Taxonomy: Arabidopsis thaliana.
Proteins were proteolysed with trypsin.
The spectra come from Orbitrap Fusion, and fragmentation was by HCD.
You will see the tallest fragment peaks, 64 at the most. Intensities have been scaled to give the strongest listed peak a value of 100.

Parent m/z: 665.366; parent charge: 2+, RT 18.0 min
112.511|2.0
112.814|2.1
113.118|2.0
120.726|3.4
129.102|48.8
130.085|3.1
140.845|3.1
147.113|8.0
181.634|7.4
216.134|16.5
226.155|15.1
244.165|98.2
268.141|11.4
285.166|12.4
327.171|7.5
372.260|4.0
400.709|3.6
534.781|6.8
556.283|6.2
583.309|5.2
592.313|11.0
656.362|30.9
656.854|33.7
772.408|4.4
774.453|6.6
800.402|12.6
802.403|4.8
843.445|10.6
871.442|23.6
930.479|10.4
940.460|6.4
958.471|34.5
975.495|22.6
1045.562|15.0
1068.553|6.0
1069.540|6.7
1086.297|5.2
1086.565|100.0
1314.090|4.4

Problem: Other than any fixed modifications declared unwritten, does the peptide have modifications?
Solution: No, nothing to report.

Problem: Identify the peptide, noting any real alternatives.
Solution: QRPSSPFASKPK
Confidence in the match: 0.99

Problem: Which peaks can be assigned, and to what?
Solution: b10 1086.57, y2 244.17, y1-H2O 129.10, b9 958.47, prec-NH3^2+ 656.85, prec-H2O^2+ 656.36, b8 871.44, int(SK) 216.13, y2-H2O 226.16, y10 1045.56, b7 800.40, b2 285.17, b2-NH3 268.14, b11^2+ 592.31, a8 843.45, a9 930.48, y1 147.11, b6^2+ 327.17, b10-H2O^2+ 534.78, b10-NH3 1069.54, y7 774.45, b9-H2O 940.46, b5 556.28, b10-H2O 1068.55, b11-H2O^2+ 583.31, a7 772.41, y3 372.26, b7^2+ 400.71, y1-NH3 130.09